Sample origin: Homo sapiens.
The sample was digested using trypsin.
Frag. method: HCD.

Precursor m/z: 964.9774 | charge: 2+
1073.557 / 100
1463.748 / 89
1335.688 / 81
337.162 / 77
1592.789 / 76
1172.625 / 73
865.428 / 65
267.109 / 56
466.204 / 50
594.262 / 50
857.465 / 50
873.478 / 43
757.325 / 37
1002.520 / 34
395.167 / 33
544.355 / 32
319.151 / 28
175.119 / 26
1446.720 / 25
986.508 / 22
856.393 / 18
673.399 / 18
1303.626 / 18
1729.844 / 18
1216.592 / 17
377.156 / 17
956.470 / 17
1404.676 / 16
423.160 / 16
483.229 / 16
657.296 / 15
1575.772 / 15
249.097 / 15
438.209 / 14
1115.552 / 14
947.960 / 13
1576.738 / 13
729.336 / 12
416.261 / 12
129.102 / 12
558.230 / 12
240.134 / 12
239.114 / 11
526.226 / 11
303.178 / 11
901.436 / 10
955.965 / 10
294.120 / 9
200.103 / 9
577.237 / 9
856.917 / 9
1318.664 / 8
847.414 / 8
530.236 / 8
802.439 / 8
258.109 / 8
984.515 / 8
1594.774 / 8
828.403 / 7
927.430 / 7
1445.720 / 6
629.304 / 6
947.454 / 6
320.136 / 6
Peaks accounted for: 1073.557 [y9], 1463.748 [y12], 1335.688 [y11], 337.162 [b3], 1592.789 [y13], 1172.625 [y10], 865.428 [y14^2+], 267.109 [HE internal], 466.204 [b4], 594.262 [b5], 873.478 [y7], 757.325 [b6], 1002.520 [y8], 395.167 [QHE internal], 544.355 [y4], 319.151 [b3-18], 175.119 [y1], 1446.720 [y12-17], 856.393 [b7], 673.399 [y5], 1729.844 [y14], 377.156 [QHE-18 internal], 956.470 [precursor-17^2+], 1575.772 [y13-17], 249.097 [HE-18 internal], 438.209 [a4], 729.336 [a6], 416.261 [y3], 558.230 [HEQY internal], 239.114 [HE-28 internal], 303.178 [y2], 955.965 [precursor-18^2+], 200.103 [b2], 577.237 [b5-17], 856.917 [y14-17^2+], 1318.664 [y11-17], 802.439 [y6], 258.109 [EQ internal], 984.515 [y8-18], 828.403 [a7], 927.430 [b8], 320.136 [b3-17]
Best hit: AQHEQYVAEAEEKLQR (99%)
PTMs: none; Formula: C82H129N25O29; Theoretical neutral mass: 1927.9388 Da; Error: +0.7 ppm; Explained intensity: 80%; Backbone bonds with an ion: 14 of 15; Observed mass: 1927.940 Da; Residues whose order the peaks leave open: A1-Q2